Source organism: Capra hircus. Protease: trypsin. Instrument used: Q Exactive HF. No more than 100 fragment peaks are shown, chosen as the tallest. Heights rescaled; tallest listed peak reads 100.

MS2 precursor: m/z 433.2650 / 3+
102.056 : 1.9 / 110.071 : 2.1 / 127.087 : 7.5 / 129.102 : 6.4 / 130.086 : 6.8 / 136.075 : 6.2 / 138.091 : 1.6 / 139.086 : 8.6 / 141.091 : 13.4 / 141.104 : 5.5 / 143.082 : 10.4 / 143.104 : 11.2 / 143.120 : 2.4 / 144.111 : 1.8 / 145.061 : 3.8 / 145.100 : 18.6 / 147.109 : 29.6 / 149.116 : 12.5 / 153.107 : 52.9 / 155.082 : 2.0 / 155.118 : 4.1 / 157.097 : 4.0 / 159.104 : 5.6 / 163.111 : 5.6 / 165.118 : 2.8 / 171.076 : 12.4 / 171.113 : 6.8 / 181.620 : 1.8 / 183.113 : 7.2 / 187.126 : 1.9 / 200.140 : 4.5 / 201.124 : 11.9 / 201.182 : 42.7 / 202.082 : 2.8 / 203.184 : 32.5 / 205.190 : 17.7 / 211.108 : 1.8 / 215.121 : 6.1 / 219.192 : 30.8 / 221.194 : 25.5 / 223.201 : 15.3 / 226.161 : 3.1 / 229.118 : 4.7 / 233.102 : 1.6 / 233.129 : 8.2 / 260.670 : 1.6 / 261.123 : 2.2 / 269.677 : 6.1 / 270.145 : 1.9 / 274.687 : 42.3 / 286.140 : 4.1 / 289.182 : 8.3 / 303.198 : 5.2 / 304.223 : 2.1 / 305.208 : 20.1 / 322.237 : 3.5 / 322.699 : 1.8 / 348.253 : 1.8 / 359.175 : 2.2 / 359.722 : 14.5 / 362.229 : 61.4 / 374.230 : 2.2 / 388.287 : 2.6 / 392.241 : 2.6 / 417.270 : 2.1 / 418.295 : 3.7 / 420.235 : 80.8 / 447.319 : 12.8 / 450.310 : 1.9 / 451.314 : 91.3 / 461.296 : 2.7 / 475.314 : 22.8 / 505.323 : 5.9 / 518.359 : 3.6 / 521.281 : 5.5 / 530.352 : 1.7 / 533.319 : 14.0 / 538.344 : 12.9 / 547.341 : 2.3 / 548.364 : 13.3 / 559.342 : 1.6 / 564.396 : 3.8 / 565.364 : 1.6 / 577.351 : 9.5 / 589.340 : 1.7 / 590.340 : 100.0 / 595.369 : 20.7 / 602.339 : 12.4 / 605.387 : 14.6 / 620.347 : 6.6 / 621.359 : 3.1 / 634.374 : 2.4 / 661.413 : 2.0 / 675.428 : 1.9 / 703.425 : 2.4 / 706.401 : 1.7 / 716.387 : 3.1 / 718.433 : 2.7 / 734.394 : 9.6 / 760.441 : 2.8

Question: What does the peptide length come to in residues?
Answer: The peptide has 7 residues.

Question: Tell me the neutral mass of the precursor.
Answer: 1296.773 Da; that is (m/z − 1.00728) times 3.

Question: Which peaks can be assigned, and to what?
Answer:
- 226.16: y1 2+
- 260.67: y2-H2O 2+
- 269.68: y2 2+
- 289.18: y3-H2O 2+
- 305.21: whole tag
- 362.23: b1
- 447.32: a2
- 451.31: y1
- 475.31: b2
- 538.34: y2
- 577.35: y3-H2O
- 590.34: b3
- 595.37: y3
- 675.43: a4
- 703.43: b4
- 760.44: b5

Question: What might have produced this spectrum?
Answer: (itraq8)-GLDLGSK(itraq8)
Confidence: 90%
Lower-ranked matches: -

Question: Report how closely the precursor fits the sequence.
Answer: Since the calculated m/z is 433.2694, the error works out to -10.1 ppm.

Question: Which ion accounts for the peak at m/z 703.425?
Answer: m/z 703.425 is identified as b4, representing the first 4 residues (GLDL), charge 1+.